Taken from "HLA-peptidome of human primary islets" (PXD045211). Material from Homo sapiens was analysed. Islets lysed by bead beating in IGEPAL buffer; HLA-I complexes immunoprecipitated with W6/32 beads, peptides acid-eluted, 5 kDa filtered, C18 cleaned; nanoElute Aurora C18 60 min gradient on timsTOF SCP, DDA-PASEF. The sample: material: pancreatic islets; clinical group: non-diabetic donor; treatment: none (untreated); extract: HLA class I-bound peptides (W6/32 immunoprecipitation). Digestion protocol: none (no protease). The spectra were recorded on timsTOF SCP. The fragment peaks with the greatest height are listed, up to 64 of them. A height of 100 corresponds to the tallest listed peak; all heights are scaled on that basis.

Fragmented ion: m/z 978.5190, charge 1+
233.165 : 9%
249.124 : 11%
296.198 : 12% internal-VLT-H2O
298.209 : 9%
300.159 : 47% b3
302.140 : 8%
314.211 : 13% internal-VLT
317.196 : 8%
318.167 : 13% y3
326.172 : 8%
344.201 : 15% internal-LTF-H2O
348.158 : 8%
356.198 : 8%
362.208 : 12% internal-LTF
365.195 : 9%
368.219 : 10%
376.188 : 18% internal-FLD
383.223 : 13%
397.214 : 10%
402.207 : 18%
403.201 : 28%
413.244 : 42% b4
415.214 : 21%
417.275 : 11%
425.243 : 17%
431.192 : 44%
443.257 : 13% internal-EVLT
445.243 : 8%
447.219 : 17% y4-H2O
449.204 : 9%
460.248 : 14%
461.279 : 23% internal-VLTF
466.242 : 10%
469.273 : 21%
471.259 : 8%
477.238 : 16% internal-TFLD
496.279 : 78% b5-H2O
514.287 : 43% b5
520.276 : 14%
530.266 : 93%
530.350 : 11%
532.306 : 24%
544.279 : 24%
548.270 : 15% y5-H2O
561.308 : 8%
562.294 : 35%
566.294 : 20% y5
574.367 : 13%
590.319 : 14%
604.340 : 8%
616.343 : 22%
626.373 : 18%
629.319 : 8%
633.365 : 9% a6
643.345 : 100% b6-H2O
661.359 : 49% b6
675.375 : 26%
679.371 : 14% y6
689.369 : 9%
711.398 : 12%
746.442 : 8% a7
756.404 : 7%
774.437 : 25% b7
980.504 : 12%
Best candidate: AEVLTFLDA
Assignment confidence: near certain
Calculated mass: 977.5070 Da
Backbone bonds with an ion: 5 of 8
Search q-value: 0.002
Protein: Polypeptide N-acetylgalactosaminyltransferase 6 (GALNT6, Q8NCL4)
Position in protein: 262-270
Organism: Homo sapiens